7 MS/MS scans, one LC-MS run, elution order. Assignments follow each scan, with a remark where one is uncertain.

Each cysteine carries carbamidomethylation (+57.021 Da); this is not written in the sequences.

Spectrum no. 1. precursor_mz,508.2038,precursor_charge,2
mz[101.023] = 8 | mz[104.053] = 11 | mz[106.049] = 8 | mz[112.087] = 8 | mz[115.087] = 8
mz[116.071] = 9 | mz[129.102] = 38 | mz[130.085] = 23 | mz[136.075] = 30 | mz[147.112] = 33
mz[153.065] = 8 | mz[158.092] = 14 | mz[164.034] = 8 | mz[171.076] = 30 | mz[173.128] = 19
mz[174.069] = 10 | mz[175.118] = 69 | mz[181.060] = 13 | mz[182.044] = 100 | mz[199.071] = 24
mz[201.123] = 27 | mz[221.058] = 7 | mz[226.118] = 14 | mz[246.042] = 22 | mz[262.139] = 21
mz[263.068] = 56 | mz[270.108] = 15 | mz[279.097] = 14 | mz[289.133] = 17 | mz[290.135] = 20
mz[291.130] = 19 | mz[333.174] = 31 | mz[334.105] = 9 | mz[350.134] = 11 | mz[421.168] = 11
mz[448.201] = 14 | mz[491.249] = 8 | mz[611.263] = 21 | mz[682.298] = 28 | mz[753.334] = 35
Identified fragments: 147.112 y1; 262.139 y2; 333.174 y3; 448.201 y4; 611.263 y5; 682.298 y6; 753.334 y7; 263.068 b2; 334.105 b3; 129.102 y1-H2O; 130.085 y1-NH3; 199.071 b2-CH4SO; 270.108 b3-CH4SO; 350.134 internal-AYD; 421.168 internal-AAYD; 104.053 immonium M; 136.075 immonium Y
Assignment: DM[+15.9949]AAYDADK
Confidence in the match: 0.99
Also possible: none found
Calculated monoisotopic mass: 1014.3964 Da; Error: -3.3 ppm; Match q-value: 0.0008

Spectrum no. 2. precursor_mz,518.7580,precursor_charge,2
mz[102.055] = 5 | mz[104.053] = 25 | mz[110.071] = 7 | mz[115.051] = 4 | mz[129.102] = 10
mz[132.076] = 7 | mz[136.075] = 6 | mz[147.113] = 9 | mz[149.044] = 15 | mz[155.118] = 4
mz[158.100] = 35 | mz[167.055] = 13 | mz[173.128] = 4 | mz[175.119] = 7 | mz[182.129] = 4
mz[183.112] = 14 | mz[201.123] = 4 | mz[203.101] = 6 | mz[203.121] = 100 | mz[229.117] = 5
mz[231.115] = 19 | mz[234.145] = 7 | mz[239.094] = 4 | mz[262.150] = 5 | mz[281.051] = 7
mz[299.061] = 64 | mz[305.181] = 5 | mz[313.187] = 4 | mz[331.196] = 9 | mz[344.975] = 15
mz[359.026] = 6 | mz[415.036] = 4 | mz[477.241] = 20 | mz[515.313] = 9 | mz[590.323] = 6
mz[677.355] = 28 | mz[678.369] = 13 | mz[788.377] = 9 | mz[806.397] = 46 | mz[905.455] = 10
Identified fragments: 175.119 y1; 262.150 y2; 477.241 y4; 590.323 y5; 677.355 y6; 806.397 y7; 231.115 b2; 203.121 a2; 173.128 internal-SI-CO; 183.112 internal-SI-H2O; 201.123 internal-SI; 229.117 internal-VE; 102.055 immonium E; 104.053 immonium M
Assignment: MVESITNSR
Confidence in the match: 0.99
Also possible: none found
Calculated monoisotopic mass: 1035.5019 Da; Error: -0.4 ppm; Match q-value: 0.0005

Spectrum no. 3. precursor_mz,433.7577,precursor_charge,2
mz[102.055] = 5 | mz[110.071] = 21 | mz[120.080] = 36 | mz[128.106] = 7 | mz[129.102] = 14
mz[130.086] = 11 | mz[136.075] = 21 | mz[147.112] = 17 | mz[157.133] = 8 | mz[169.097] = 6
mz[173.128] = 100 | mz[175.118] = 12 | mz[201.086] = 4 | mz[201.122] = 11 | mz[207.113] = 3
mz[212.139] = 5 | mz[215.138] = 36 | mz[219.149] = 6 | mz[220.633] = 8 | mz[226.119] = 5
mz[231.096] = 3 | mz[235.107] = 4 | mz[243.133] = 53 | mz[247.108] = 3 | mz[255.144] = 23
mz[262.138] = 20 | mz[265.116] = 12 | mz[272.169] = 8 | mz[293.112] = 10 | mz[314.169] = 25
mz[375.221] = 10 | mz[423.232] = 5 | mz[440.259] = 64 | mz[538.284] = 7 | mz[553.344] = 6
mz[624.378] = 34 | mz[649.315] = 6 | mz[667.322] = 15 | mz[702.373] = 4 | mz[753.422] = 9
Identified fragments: 175.118 y1; 272.169 y2; 440.259 y4; 220.633 y4²⁺; 553.344 y5; 624.378 y6; 753.422 y7; 243.133 b2; 314.169 b3; 255.144 y2-NH3; 423.232 y4-NH3; 215.138 a2; 169.097 internal-PA; 201.086 internal-EA; 102.055 immonium E
Assignment: IEAIPAPR
Confidence in the match: 0.99
Also possible: none found
Calculated monoisotopic mass: 865.5022 Da; Error: -1.5 ppm; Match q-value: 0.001

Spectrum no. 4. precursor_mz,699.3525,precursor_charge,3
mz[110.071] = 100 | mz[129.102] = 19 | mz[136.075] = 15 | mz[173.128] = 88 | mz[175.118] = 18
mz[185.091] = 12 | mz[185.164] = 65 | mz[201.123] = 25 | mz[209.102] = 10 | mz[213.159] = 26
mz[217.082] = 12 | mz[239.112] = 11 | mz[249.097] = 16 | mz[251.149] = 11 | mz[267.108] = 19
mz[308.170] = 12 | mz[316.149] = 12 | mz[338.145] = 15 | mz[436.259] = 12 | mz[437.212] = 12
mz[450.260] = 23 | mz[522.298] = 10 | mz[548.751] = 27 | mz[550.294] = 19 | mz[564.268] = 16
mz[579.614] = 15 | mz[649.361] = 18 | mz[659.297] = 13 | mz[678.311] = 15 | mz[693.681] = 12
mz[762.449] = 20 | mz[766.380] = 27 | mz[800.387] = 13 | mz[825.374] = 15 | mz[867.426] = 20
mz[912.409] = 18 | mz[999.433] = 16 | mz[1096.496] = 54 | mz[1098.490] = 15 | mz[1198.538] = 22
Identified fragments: 175.118 y1; 564.268 y5; 678.311 y6; 825.374 y7; 912.409 y8; 999.433 y9; 1096.496 y10; 548.751 y10²⁺; 213.159 b2; 550.294 b5; 649.361 b6; 762.449 b7; 450.260 b8²⁺; 659.297 y12-NH3²⁺; 800.387 y15-H2O²⁺; 185.164 a2; 522.298 a5; 693.681 p-NH3³⁺; 185.091 internal-PS; 209.102 internal-HA; 239.112 internal-HT; 249.097 internal-EH-H2O; 251.149 internal-LH; 267.108 internal-EH; 308.170 internal-HAV; 338.145 internal-EHA; 437.212 internal-VEHA; 110.071 immonium H
Assignment: LVEHAVLHTPSSFNSQSSR
Confidence in the match: 0.99
Also possible: none found
Calculated monoisotopic mass: 2095.0447 Da; Error: -4.3 ppm; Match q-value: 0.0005

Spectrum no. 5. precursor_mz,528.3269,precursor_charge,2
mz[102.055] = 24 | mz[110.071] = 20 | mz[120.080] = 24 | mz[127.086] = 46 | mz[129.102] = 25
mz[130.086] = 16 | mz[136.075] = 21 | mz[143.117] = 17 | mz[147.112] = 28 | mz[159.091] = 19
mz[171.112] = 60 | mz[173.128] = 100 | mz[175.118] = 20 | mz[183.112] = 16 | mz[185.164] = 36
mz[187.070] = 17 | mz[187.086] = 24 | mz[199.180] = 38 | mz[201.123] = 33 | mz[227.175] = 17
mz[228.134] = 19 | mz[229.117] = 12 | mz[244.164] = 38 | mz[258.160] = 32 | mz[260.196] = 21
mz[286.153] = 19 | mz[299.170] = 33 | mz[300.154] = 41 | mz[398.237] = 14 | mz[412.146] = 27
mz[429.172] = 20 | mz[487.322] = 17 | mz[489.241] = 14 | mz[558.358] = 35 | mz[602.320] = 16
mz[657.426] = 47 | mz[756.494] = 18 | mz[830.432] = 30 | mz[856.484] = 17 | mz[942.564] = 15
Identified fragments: 147.112 y1; 260.196 y2; 487.322 y5; 244.164 y5²⁺; 558.358 y6; 657.426 y7; 756.494 y8; 942.564 y10; 171.112 b2; 300.154 b3; 129.102 y1-H2O; 130.086 y1-NH3; 143.117 a2; 228.134 internal-VAG; 299.170 internal-VAGA; 102.055 immonium E
Assignment: LGEVVAGAVIK
Confidence in the match: 0.70
Also possible: LGEVVAGAVLK - 0.25

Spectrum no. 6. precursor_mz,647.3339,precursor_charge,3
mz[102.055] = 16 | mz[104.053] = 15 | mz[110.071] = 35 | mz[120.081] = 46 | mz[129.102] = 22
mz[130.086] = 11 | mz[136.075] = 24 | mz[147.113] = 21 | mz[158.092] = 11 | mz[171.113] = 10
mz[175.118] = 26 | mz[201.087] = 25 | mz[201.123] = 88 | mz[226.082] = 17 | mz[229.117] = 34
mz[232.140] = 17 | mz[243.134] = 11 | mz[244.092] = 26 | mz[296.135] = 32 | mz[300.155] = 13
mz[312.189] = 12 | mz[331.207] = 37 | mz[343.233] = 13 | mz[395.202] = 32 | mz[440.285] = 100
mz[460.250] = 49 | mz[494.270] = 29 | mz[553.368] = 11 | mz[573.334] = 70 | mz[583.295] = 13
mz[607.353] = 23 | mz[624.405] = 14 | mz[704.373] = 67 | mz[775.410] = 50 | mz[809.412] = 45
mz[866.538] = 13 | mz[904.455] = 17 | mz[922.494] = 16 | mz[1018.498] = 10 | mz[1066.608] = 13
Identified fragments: 175.118 y1; 232.140 y2; 331.207 y3; 460.250 y4; 573.334 y5; 704.373 y6; 775.410 y7; 904.455 y8; 1018.498 y9; 296.135 b3; 395.202 b4; 494.270 b5; 607.353 b6; 809.412 b8; 922.494 b9; 583.295 b11²⁺; 158.092 y1-NH3; 201.087 internal-EA; 201.123 internal-LS; 226.082 internal-NE-H2O; 229.117 internal-DI; 243.134 internal-LE; 244.092 internal-NE; 102.055 immonium E; 104.053 immonium M; 110.071 immonium H
Assignment: TGHVVLSDINEAMLEVGR
Confidence in the match: 0.99
Also possible: none found
Calculated monoisotopic mass: 1938.9833 Da; Error: -1.8 ppm; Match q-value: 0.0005

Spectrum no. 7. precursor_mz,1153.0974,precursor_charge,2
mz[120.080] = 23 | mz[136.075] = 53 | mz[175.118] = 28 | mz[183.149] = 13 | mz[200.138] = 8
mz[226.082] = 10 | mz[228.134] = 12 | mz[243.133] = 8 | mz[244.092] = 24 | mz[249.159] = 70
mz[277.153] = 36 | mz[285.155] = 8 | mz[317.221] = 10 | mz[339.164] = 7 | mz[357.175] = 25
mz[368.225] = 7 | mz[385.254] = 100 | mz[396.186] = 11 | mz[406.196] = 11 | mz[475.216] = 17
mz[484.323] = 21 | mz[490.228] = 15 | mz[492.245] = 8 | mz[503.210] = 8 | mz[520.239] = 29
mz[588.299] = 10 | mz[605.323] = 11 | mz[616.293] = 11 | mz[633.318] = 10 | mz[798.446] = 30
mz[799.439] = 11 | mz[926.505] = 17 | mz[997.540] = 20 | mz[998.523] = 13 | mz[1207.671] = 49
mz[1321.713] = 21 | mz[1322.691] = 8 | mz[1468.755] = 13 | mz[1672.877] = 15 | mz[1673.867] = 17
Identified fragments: 175.118 y1; 385.254 y3; 484.323 y4; 798.446 y7; 926.505 y8; 997.540 y9; 1207.671 y11; 1321.713 y12; 1672.877 y15; 277.153 b2; 406.196 b3; 520.239 b4; 633.318 b5; 368.225 y3-NH3; 503.210 b4-NH3; 616.293 b5-NH3; 249.159 a2; 492.245 a4; 605.323 a5; 200.138 internal-NI-CO; 226.082 internal-EN-H2O; 228.134 internal-NI; 243.133 internal-IE; 244.092 internal-EN; 285.155 internal-NIG; 339.164 internal-IEN-H2O; 357.175 internal-IEN; 120.080 immonium F; 136.075 immonium Y; 1673.867 y15 M+1
Assignment: YIENIGFFNPLAQGQEVPLR
Confidence in the match: 0.99
Also possible: none found
Calculated monoisotopic mass: 2304.1903 Da; Error: -4.3 ppm; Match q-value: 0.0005

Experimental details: Protein digestion was performed with trypsin. The fragmentation method was HCD, and the measurements were made on Q Exactive.